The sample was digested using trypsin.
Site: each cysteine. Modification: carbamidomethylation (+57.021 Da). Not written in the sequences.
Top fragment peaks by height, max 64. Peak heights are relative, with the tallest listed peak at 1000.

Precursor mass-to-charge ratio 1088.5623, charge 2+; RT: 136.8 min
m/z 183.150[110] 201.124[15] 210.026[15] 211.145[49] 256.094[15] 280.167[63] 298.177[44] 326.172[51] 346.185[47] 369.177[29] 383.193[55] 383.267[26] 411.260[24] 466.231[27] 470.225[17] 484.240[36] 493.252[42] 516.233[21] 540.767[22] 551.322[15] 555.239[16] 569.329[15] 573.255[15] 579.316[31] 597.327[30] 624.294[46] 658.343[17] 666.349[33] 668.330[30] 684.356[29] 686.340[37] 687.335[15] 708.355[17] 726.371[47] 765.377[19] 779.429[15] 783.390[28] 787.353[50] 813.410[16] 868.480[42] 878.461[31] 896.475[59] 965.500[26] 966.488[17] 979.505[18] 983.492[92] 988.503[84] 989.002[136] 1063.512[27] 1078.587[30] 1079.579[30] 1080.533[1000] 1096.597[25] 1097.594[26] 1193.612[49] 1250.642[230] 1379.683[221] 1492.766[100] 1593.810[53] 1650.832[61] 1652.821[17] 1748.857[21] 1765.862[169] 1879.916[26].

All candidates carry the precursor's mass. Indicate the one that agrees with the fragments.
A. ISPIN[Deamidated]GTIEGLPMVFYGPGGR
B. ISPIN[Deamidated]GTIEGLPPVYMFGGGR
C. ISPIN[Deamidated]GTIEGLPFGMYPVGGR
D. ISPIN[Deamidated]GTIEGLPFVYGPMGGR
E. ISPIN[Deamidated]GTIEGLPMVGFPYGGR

It is B, ISPIN[Deamidated]GTIEGLPPVYMFGGGR. Matched b and y ions by option: 16 for A, 19 for B, 16 for C, 16 for D and 16 for E.

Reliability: 99%
Fragment ions: y_4 346.19, y_5 +F 493.25, y_6 +M 624.29, y_7 +Y 787.35, y_10 +PPV 1080.53, y_10^2 540.77, y_11 +L 1193.61, y_12 +G 1250.64, y_13 +E 1379.68, y_14 +I 1492.77, y_15 +T 1593.81, y_16 +G 1650.83, y_17 +N[Deamidated] 1765.86, y_19^2 +PI 988.50, b_2 +IS 201.12, b_3 +P 298.18, b_4 +I 411.26, b_7 +N[Deamidated]GT 684.36, b_11 1096.60, y_10-NH3 1063.51, y_19-H2O^2 979.51, b_3-H2O 280.17, b_7-H2O 666.35, b_8-H2O 779.43, b_10-H2O 965.50, b_10-NH3 966.49, b_11-H2O 1078.59, a_4 383.27, internal PI-CO 183.15, internal PI 211.15, internal PIN[Deamidated] 326.17, internal PIN[Deamidated]G 383.19, internal PIN[Deamidated]GT 484.24, internal PIN[Deamidated]GTI 597.33, y_19^2 isotope 989.00, b_11 isotope 1097.59